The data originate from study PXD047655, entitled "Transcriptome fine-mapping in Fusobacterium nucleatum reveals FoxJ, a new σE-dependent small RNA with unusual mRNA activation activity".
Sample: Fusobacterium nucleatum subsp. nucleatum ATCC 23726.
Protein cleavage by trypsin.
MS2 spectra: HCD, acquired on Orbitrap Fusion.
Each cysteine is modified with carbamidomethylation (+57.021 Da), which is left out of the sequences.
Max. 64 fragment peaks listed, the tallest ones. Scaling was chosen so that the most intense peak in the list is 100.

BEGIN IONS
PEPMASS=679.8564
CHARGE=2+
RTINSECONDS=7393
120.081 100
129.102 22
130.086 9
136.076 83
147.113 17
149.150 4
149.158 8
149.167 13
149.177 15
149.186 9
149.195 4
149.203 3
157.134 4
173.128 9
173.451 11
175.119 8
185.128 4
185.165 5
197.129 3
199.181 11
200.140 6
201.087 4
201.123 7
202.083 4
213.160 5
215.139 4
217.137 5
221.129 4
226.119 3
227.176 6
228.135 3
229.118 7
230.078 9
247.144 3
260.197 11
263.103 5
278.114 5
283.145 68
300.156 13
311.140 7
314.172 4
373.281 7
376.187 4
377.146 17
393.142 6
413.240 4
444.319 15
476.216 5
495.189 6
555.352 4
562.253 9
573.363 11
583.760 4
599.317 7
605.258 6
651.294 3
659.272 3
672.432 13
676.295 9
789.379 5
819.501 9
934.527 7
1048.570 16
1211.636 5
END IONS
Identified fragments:
120.081: Imm-F
136.076: Imm-Y
283.145: a2
129.102: y1-H2O
377.146: internal NDF
147.113: y1
1048.570: y9
444.319: y4
300.156: internal VEA
672.432: y6
573.363: y5
260.197: y2
199.181: internal LL-CO
130.086: y1-NH3
230.078: internal ND
819.501: y7
201.123: internal VE-CO
311.140: b2
373.281: y3
934.527: y8
229.118: internal VE
393.142: internal YND
227.176: internal LL
278.114: internal YN
1211.636: y10
263.103: internal DF
476.216: internal NDFV
157.134: internal AL-CO
185.128: internal AL
202.083: internal ND-CO
314.172: internal EAL
201.087: internal EA
555.352: y5-H2O
376.187: internal FVE
413.240: internal VEAL
247.144: internal FV
Proposed peptides:
  FYNDFVEALLK, 99%
PTMs: none; Intensity explained: 75%; Bond coverage: 10 of 10; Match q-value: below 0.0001; Source protein: Coproporphyrinogen dehydrogenase HemZ (hemZ, D5RF96); Protein positions: 176-186; Observed mass: 1357.698 Da; Order not shown by the fragments: none